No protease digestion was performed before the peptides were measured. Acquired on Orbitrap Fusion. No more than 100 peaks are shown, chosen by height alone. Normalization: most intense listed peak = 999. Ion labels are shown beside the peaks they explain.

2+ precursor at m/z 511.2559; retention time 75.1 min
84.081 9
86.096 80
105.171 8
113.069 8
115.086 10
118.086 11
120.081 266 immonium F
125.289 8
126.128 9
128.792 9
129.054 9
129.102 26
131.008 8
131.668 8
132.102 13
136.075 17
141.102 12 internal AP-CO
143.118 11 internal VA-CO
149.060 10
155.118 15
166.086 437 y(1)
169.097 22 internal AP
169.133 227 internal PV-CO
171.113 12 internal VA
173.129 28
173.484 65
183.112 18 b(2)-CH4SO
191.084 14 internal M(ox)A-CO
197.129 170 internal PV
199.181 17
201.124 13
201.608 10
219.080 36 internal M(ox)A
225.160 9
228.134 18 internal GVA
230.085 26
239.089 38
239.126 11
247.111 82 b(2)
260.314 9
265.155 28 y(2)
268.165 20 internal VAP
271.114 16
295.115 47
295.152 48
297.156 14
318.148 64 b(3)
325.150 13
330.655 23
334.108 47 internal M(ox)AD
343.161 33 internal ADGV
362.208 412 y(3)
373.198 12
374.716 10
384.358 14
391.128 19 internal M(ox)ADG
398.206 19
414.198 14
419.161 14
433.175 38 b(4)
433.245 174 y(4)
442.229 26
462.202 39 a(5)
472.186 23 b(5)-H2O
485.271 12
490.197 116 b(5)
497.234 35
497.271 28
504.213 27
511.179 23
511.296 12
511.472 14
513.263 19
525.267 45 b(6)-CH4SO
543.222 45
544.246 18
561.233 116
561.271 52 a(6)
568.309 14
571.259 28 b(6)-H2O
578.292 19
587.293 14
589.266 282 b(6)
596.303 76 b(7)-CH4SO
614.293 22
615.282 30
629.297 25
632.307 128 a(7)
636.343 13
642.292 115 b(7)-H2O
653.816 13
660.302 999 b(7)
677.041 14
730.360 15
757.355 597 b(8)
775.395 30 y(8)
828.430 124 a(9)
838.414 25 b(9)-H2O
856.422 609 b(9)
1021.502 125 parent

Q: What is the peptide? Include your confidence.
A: VM(ox)ADGVAPVF [0.99]

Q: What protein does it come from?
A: WW domain-binding protein 4 (WBP4, O75554), residues 347 to 356.

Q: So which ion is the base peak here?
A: Ion: b(7). m/z: 660.302. Corresponds to the first 7 residues (VMADGVA), charge 1+.

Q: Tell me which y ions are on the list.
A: y1, y2, y3, y4 and y8.